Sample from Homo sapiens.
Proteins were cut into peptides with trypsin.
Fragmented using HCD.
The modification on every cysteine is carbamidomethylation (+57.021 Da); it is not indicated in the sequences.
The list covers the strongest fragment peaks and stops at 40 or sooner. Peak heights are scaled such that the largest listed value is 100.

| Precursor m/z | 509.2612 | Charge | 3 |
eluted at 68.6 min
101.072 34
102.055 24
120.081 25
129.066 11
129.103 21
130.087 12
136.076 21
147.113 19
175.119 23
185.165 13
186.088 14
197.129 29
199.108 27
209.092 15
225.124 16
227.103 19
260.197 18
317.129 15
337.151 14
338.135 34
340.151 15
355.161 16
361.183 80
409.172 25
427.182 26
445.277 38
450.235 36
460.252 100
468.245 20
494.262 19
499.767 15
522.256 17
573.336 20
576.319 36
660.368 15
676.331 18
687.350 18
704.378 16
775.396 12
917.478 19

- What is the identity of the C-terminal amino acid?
  K, that is, lysine.

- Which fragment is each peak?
  101.072 [a1]; 102.055 [imm(E)]; 129.103 [y1-H2O]; 130.087 [y1-NH3]; 147.113 [y1]; 209.092 [b2-NH3]; 260.197 [y2]; 317.129 [int. QMG]; 337.151 [b3-H2O]; 338.135 [b3-NH3]; 355.161 [b3]; 445.277 [y4]; 450.235 [b4-H2O]; 468.245 [b4]; 576.319 [y5]; 676.331 [b6-H2O]; 687.350 [y6-NH3]; 704.378 [y6]

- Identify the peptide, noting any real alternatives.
  - QPELPEQQMGQLK	very high, 99%

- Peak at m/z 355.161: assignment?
  The m/z 355.161 peak is b3, meaning the first 3 residues (QPE), charge 1+.

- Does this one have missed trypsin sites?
  Missed sites: 0.

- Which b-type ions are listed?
  b3 and b4.